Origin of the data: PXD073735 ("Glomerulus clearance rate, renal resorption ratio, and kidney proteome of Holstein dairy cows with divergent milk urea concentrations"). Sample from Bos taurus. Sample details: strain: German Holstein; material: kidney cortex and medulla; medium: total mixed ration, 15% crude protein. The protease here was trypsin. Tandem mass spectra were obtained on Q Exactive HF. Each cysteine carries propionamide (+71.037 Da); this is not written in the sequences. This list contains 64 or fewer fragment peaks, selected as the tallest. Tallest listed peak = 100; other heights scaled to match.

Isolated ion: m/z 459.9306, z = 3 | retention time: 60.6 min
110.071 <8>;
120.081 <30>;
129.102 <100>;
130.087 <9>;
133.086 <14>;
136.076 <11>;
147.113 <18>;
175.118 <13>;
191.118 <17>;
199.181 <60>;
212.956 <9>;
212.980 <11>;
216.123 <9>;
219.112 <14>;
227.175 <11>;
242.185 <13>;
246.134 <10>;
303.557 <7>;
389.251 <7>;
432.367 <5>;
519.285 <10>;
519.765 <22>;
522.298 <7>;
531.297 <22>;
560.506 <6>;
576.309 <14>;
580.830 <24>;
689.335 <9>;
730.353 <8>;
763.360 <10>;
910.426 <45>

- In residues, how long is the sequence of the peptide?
  11 residues in total.

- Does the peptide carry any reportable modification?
  Modifications to report: none.

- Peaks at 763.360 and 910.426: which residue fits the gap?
  Difference 147.066, in line with phenylalanine (F) (residue mass 147.068).

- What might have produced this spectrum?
  - LLLKFEDSWVK, confident

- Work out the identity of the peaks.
  imm F	120.081
y1-H2O	129.102
y1-NH3	130.087
y1	147.113
a2	199.181
b2	227.175
int(LK)	242.185
int(LKF)	389.251
y4	519.285
y8^2+	519.765
y9^2+	576.309
y6	763.360
y7	910.426

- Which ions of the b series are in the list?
  b2.

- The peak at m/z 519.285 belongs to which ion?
  The peak at m/z 519.285 is the ion y4, which here means the last 4 residues (SWVK), charge 1+.

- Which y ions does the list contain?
  y1, y4, y6, y7, y8 and y9.